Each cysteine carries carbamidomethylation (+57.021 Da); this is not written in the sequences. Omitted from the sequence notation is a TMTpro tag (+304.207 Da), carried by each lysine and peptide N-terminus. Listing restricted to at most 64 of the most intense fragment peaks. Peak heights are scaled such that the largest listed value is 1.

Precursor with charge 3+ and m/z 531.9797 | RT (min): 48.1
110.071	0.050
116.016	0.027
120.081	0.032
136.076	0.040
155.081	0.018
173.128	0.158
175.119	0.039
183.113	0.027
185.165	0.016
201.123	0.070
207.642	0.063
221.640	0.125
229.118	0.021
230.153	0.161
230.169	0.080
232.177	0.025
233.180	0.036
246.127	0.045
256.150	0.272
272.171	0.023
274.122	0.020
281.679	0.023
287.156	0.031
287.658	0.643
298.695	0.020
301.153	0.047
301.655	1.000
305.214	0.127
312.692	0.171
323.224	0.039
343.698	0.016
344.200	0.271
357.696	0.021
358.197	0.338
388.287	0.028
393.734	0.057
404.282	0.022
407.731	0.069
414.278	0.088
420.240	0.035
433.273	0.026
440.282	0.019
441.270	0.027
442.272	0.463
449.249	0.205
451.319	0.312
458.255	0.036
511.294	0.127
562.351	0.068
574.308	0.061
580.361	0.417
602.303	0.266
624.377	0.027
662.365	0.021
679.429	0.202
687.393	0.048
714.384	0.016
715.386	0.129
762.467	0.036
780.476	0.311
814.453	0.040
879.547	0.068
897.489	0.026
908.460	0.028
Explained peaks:
b2 2+	301.655
b1	442.272
y2	580.361
b3 2+	358.197
y1	451.319
y4	780.476
b2	602.303
b5-H2O 2+	449.249
y3	679.429
int(VT-CO)	173.128
b3	715.386
whole tag	305.214
b1 2+	221.640
a1	414.278
int(VT)	201.123
b4 2+	407.731
y2-H2O	562.351
y5	879.547
a2	574.308
imm H	110.071
a3	687.393
int(CL-CO)	246.127
b4	814.453
b5 2+	458.255
y4-H2O	762.467
int(VT-H2O)	183.113
b5-H2O	897.489
y2-H2O 2+	281.679
int(VE)	229.118
int(CL)	274.122
Peptide: HCLVTVEK
Estimated confidence: confident, 99%
Formula: C58[13C]14H122N14[15N]4O19S
Error: -2.1 ppm
Bonds covered: 7 of 7
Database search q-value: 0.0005
Source protein: Vitamin K-dependent protein S (PROS1, P07225)
Taxon: Homo sapiens
Order not shown by the fragments: none

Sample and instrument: Sample species: Homo sapiens. Digestion of the proteins employed trypsin. Instrument used: Orbitrap Exploris 480. Fragmentation used: HCD.